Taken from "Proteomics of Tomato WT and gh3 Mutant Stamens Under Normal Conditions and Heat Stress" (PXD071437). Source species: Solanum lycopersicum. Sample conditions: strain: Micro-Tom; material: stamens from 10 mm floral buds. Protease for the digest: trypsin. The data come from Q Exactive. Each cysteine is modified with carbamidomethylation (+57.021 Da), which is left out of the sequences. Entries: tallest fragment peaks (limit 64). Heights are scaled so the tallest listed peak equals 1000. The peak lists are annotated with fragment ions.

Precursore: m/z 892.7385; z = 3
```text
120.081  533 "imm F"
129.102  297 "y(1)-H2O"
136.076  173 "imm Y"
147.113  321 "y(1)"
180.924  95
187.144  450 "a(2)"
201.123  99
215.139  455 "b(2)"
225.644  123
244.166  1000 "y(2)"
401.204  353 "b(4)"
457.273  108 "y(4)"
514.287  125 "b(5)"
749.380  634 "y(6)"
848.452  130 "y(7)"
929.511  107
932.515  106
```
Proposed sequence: TLADIFSSGTGEFDEEEVYENVPK, 0.90
Modifications: none | Elemental formula: C118H174N26O45 | Bonds covered: 8 of 23 | Species: Solanum lycopersicum | Order not fixed by the main ion series: T1-L2, A3-D4, F6-E17, Y19-E20, N21-V22